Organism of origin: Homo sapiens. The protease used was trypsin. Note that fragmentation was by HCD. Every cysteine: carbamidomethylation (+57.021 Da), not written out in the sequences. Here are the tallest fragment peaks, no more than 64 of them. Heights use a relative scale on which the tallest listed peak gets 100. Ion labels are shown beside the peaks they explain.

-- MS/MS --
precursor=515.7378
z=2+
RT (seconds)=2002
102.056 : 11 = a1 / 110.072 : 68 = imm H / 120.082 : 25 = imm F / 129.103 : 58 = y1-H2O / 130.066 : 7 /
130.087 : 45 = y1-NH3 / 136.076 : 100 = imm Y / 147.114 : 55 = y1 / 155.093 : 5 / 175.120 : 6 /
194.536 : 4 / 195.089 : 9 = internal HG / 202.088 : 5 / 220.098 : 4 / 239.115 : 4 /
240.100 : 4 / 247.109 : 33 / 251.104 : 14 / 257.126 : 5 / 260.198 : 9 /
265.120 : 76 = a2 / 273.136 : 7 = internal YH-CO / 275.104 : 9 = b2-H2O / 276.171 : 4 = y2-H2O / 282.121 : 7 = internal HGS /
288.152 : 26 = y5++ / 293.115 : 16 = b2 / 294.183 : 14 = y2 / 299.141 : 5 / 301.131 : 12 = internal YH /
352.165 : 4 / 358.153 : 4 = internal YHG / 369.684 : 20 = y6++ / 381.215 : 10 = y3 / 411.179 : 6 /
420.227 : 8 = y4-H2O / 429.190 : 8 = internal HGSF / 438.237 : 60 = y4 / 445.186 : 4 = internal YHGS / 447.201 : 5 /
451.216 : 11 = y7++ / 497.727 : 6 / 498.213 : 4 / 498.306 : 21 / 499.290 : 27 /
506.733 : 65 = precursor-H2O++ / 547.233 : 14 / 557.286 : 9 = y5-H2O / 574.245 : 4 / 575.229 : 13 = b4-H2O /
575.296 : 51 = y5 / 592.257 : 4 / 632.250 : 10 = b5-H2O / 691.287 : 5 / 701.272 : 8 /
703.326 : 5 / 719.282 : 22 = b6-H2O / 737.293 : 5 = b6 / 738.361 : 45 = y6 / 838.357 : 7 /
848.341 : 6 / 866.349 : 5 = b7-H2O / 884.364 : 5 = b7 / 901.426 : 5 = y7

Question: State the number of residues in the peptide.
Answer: Its length is 8 residues.

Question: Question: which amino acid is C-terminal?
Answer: It is lysine (K).

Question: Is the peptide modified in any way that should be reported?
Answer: Nope.

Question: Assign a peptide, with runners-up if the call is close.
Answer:
1) EYYHGSFK, almost certain, 99%